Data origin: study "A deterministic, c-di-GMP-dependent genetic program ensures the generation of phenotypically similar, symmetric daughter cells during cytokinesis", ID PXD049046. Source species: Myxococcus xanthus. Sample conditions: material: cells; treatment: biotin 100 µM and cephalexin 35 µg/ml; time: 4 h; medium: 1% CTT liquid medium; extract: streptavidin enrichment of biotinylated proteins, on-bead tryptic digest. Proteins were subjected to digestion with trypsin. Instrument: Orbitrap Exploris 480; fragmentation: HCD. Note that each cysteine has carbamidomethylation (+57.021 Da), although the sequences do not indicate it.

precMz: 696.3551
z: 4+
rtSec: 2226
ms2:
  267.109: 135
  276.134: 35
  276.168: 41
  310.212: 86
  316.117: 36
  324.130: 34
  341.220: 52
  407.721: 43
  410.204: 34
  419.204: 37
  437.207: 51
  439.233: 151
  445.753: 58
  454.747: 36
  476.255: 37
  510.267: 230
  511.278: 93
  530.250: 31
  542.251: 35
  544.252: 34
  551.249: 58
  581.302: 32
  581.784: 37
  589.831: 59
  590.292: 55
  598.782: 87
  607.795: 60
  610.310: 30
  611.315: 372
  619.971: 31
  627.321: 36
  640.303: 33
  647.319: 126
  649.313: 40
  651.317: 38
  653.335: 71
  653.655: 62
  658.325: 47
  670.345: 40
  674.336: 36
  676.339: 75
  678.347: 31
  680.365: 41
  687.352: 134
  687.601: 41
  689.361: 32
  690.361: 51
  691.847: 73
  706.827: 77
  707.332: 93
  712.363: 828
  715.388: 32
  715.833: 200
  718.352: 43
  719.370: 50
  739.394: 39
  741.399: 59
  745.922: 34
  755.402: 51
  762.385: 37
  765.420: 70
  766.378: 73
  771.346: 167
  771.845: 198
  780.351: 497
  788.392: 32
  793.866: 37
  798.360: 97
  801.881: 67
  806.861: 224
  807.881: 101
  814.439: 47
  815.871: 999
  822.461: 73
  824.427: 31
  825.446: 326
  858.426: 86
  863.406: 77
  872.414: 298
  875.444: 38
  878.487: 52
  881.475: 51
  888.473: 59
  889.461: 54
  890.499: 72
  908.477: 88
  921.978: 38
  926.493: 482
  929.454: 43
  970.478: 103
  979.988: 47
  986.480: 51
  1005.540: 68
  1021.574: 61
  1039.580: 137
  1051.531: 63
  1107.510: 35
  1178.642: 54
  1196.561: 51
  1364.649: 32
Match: EHGLSPDHIDITDEALLTLTTAYTR
Match probability: 0.99
Other possibilities: none found
Calculated mass: 2781.3821 Da
Error: +3.3 ppm
Share of listed intensity explained: 65%
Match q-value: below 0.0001
Order not fixed by the main ion series: E1-H2, L4-I9, T24-R25
Annotated peaks: 276.168 y2; 439.233 y3; 510.267 y4; 611.315 y5; 712.363 y6; 825.446 y7; 926.493 y8; 1039.580 y9; 267.109 b2; 324.130 b3; 986.480 b9; 551.249 b10²⁺; 607.795 b11²⁺; 658.325 b12²⁺; 715.833 b13²⁺; 780.351 b14²⁺; 815.871 b15²⁺; 544.252 b15³⁺; 872.414 b16²⁺; 908.477 y8-H2O; 454.747 y8-H2O²⁺; 1021.574 y9-H2O; 419.204 b4-H2O; 542.251 b10-H2O²⁺; 1196.561 b11-H2O; 598.782 b11-H2O²⁺; 649.313 b12-H2O²⁺; 706.827 b13-H2O²⁺; 771.346 b14-H2O²⁺; 806.861 b15-H2O²⁺; 863.406 b16-H2O²⁺; 970.478 b18-H2O²⁺; 691.847 parent-H2O⁴⁺; 707.332 b13-H2O²⁺ M+1; 771.845 b14-H2O²⁺ M+1